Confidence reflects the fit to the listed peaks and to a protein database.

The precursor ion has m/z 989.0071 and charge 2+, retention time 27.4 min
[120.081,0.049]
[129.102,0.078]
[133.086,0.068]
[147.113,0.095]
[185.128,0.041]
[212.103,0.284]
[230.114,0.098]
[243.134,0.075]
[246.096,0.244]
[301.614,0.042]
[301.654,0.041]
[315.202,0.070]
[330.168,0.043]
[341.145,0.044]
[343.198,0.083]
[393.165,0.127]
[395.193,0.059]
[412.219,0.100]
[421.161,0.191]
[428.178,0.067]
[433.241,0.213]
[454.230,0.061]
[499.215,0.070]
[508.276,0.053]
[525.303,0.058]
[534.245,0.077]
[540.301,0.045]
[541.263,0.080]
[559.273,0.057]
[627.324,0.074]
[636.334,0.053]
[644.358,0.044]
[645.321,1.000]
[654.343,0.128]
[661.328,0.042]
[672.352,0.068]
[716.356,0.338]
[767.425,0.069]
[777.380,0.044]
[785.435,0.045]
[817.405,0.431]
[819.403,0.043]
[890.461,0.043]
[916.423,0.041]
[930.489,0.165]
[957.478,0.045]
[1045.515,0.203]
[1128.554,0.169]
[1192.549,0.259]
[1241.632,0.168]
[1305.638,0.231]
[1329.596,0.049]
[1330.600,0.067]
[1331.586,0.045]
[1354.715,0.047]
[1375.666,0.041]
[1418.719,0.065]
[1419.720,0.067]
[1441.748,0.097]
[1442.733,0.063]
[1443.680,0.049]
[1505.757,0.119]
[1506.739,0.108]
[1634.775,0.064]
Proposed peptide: GTALESLIM(+15.99)DITAPDSQAK
Certainty: 90%
Alternatives: none
Modifications: oxidation on M9
Elemental formula: C83H141N21O32S
Mass error: +11.3 ppm
Precursor neutral mass: 1976.000 Da
Peak assignments:
y1 147.113
y4 433.241
y6 645.321
y7 716.356
y8 817.405
y9 930.489
y10 1045.515
y11 1192.549
y12 1305.638
y13 1418.719
y14 1505.757
b3 230.114
b4 343.198
b6 559.273
b7 672.352
b8 785.435
y1-H2O 129.102
y11-CH4SO 1128.554
y12-CH4SO 1241.632
y13-CH4SO 1354.715
y14-CH4SO 1441.748
b3-H2O 212.103
b5-H2O 454.230
b6-H2O 541.263
b7-H2O 654.343
b8-H2O 767.425
a4 315.202
a7 644.358
AL internal 185.128
LE internal 243.134
LES internal 330.168
PDSQ internal 428.178
PDSQA internal 499.215
y13 M+1 1419.720

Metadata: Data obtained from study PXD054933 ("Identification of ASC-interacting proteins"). Species of origin: Mus musculus. Conditions of this sample: material: bone marrow-derived macrophages; genotype: Asc knockout; treatment: LPS plus ATP; dose: LPS 500 ng/mL, ATP 5 mM; extract: anti-ASC immunoprecipitation. Protease used: trypsin. Fragment spectra were generated by HCD and measured on Q Exactive HF.